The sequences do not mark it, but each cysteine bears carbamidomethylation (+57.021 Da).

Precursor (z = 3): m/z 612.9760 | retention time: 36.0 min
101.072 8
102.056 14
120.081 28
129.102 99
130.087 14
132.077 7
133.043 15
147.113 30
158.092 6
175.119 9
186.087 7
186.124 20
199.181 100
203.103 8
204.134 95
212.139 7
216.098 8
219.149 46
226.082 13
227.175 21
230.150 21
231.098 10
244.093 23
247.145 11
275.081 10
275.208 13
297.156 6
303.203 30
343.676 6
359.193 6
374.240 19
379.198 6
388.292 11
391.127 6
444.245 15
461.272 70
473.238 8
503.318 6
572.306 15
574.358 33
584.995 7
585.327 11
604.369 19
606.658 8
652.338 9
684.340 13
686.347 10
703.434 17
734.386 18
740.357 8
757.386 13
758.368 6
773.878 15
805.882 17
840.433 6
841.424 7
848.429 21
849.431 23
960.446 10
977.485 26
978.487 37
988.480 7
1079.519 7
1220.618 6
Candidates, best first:
1. LINEM[Oxidation]GGM[Oxidation]QQVTDLKK (confident, 99%)
Monoisotopic mass: 1835.9121 Da
Precursor error: -3.2 ppm
Bonds covered: 9 of 15
Organism: Mus musculus
Measured neutral mass: 1835.906 Da
Fragment matches:
101.072 8 immonium Q
102.056 14 immonium E
120.081 28 ?
129.102 99 y1-H2O
130.087 14 y1-NH3
132.077 7 ?
133.043 15 ?
147.113 30 y1
158.092 6 ?
175.119 9 ?
186.087 7 ?
186.124 20 ?
199.181 100 a2
203.103 8 ?
204.134 95 ?
212.139 7 ?
216.098 8 ?
219.149 46 ?
226.082 13 ?
227.175 21 b2
230.150 21 ?
231.098 10 ?
244.093 23 ?
247.145 11 ?
275.081 10 ?
275.208 13 y2
297.156 6 ?
303.203 30 ?
343.676 6 ?
359.193 6 ?
374.240 19 ?
379.198 6 ?
388.292 11 y3
391.127 6 int(NEM[Oxidation])
444.245 15 ?
461.272 70 ?
473.238 8 ?
503.318 6 y4
572.306 15 ?
574.358 33 ?
584.995 7 ?
585.327 11 ?
604.369 19 y5
606.658 8 ?
652.338 9 y12-CH4SO^2+
684.340 13 y12^2+
686.347 10 ?
703.434 17 y6
734.386 18 ?
740.357 8 ?
757.386 13 ?
758.368 6 ?
773.878 15 y14-CH4SO^2+
805.882 17 y14^2+
840.433 6 ?
841.424 7 ?
848.429 21 ?
849.431 23 ?
960.446 10 ?
977.485 26 ?
978.487 37 ?
988.480 7 ?
1079.519 7 ?
1220.618 6 y11

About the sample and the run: Organism of origin: Mus musculus. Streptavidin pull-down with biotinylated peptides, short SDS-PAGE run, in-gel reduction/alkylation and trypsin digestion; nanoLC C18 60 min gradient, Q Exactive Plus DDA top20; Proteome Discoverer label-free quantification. Conditions of this sample: strain: E14 mouse embryonic stem cells; material: cell lysate; genotype: stable expression of human PADI4; extract: cyclic peptide pull-down. Digestion of the proteins employed trypsin. Frag. method: HCD.